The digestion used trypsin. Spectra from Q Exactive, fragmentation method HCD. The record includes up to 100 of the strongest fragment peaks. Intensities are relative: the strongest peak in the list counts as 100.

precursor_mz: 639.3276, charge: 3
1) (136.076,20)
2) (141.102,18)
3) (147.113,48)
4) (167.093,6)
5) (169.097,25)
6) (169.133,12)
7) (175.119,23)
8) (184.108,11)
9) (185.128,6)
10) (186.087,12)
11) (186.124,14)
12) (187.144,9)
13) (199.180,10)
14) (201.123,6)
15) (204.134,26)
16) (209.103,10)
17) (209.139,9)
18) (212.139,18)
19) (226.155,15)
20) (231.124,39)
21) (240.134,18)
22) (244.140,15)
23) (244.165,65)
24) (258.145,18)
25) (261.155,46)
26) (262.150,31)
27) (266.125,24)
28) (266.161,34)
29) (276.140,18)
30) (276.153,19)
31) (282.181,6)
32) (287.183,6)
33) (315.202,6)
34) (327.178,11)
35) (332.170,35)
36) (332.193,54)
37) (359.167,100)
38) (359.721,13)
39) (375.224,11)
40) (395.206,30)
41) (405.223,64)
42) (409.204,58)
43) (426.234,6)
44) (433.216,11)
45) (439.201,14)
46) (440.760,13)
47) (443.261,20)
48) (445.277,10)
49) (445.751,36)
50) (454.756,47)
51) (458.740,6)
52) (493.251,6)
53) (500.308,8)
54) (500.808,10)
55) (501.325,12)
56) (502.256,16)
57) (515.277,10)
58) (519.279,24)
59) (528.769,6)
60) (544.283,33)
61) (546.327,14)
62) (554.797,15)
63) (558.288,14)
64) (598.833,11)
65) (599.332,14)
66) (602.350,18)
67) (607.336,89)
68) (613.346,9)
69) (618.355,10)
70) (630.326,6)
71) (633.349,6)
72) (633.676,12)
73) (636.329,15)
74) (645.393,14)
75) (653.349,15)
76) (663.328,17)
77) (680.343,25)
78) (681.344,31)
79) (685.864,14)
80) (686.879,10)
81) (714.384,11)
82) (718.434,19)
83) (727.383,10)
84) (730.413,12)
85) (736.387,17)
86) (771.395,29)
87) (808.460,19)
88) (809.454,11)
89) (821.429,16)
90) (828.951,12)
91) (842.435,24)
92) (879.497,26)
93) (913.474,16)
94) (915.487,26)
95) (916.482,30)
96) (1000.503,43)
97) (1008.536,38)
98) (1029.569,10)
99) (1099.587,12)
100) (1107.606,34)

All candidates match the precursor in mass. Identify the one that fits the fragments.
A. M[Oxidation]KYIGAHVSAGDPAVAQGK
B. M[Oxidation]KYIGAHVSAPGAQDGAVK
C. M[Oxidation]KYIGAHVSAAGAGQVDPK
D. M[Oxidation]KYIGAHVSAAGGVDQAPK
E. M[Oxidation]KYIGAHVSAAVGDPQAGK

Option D.

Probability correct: 99%
Fragment assignments:
136.076	imm(Y)
147.113	y(1)
186.087	internal AGG
212.139	b(2)-CH4SO
226.155	y(2)-H2O
240.134	internal VSA-H2O
244.165	y(2)
258.145	internal VSA
266.125	internal GAH
276.140	b(2)
315.202	y(3)
395.206	internal AHVS
409.204	b(7)++
426.234	y(4)-NH3
439.201	b(3)
443.261	y(4)
458.740	b(8)++
493.251	b(9)-H2O++
502.256	b(9)++
528.769	b(10)-H2O++
558.288	y(5)
680.343	b(6)
714.384	y(7)
771.395	y(8)
842.435	y(9)
913.474	y(10)
916.482	b(8)
1000.503	y(11)
1099.587	y(12)
Probably co-isolated: KHQKPVPALGQQGGIVEK, 3+, precursor 638.70. Ions: b(2) 266.161, y(2) 276.153, y(3) 375.224, y(6) 602.350, b(6) 718.434, y(7) 730.413, y(9) 915.487